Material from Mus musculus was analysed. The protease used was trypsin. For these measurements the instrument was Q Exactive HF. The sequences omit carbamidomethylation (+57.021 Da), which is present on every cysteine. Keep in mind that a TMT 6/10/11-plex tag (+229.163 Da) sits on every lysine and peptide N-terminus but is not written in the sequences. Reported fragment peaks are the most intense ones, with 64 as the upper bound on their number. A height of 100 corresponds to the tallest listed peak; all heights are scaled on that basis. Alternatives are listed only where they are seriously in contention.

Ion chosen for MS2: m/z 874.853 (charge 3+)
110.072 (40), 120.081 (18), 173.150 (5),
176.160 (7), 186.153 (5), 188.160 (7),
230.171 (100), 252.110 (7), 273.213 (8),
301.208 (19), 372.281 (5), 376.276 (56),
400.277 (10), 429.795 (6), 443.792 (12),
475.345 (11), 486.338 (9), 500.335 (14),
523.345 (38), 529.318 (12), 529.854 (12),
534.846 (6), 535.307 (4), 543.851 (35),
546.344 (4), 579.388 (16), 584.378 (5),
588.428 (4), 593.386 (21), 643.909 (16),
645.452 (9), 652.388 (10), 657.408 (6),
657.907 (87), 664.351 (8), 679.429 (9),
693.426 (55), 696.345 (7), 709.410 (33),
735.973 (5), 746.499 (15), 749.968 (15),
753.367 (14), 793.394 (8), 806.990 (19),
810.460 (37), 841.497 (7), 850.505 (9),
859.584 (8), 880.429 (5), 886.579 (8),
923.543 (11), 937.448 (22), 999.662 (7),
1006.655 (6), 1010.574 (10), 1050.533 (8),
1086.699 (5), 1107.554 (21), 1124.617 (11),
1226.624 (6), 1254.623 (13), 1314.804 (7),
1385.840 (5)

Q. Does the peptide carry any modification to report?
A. None.

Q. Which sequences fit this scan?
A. AVEKLSVEALNSLTGEFK
How sure: secure
Alternatives: nothing close

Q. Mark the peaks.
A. {"376.276": "y1", "523.345": "y2", "652.388": "y3", "709.410": "y4", "810.460": "y5", "923.543": "y6", "1010.574": "y7", "1124.617": "y8", "301.208": "b1", "400.277": "b2", "529.318": "b3", "886.579": "b4", "443.792": "b4²⁺", "999.662": "b5", "500.335": "b5²⁺", "1086.699": "b6", "543.851": "b6²⁺", "593.386": "b7²⁺", "1314.804": "b8", "657.907": "b8²⁺", "1385.840": "b9", "693.426": "b9²⁺", "749.968": "b10²⁺", "806.990": "b11²⁺", "850.505": "b12²⁺", "534.846": "b6-H2O²⁺", "584.378": "b7-H2O²⁺", "841.497": "b12-H2O²⁺", "273.213": "a1", "372.281": "a2", "120.081": "imm F", "230.171": "intact tag"}

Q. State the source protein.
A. Creatine kinase M-type (Ckm, P07310), residues 153 to 170.

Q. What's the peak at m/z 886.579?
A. The peak at m/z 886.579 is assigned to b4, which represents the first 4 residues (AVEK), charge 1+.